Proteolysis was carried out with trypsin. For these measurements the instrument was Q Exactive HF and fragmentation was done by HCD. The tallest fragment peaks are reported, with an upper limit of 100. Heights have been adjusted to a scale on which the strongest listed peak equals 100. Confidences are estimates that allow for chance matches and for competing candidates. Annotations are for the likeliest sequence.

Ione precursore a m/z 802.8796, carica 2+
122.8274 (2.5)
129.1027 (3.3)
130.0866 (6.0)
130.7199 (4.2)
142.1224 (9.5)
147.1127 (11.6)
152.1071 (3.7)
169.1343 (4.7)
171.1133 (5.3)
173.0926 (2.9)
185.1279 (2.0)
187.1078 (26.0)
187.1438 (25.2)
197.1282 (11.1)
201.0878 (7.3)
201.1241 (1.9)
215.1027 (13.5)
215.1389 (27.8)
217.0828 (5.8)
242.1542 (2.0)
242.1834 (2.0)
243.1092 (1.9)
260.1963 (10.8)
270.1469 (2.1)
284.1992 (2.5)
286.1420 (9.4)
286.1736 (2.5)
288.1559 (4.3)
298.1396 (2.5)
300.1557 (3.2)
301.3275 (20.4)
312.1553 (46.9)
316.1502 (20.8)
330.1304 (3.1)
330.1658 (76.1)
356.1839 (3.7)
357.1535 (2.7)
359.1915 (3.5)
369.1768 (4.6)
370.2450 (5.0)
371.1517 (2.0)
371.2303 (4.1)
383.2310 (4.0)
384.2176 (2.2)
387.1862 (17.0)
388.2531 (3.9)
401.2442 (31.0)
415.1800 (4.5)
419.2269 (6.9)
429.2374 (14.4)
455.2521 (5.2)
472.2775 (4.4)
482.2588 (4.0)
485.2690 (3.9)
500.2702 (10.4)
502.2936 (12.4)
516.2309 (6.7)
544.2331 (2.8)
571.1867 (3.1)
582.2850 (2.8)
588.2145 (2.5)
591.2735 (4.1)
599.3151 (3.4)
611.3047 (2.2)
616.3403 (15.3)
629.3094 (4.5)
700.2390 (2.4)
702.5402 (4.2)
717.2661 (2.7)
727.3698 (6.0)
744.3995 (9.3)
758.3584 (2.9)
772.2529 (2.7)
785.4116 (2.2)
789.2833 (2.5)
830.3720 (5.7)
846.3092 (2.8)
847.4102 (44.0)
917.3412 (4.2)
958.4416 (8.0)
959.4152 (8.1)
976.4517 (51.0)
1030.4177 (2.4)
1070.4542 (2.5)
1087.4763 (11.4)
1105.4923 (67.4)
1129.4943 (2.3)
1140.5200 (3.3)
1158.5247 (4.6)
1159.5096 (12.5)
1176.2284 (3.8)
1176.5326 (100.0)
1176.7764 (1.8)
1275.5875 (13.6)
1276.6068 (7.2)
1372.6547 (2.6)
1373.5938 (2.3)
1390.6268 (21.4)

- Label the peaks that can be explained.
  1176.53 (y10); 330.17 (b3); 1105.49 (y9); 976.45 (y8); 312.16 (b3-H2O); 847.41 (y7); 215.14 (b2); 187.11 (internal-DV-CO); 187.14 (a2); 1390.63 (y12); 316.15 (internal-TDV); 387.19 (internal-TDVA); 616.34 (y5); 429.24 (b4); 1275.59 (y11); 215.10 (internal-DV); 1159.51 (y10-NH3); 502.29 (y4); 147.11 (y1); 1087.48 (y9-H2O); 197.13 (b2-H2O); 260.20 (y2); 500.27 (b5); 286.14 (internal-DVA); 744.40 (y6); 959.42 (y8-NH3); 958.44 (y8-H2O); 201.09 (internal-AE); 130.09 (y1-NH3); 727.37 (y6-NH3); 217.08 (internal-TD); 171.11 (internal-VA); 370.25 (y3-H2O); 1158.52 (y10-H2O); 415.18 (internal-DVAE); 629.31 (b6); 472.28 (a5); 371.23 (y3-NH3); 482.26 (b5-H2O); 485.27 (y4-NH3); 388.25 (y3); 599.32 (y5-NH3); 129.10 (y1-H2O); 300.16 (internal-VAE); 330.13 (internal-AEE); 758.36 (b7); 173.09 (internal-AE-CO); 357.15 (internal-QNN); 298.14 (internal-TDV-H2O); 1373.59 (y12-NH3); 611.30 (b6-H2O); 243.11 (internal-QN)

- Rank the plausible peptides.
  LTDVAEECQNNQLK, 0.99

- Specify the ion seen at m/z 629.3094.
  The signal at m/z 629.3094 corresponds to b6, namely the first 6 residues (LTDVAE), charge 1+.

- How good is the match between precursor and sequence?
  The theoretical value, m/z 802.8829, yields a relative error of -4.1 ppm.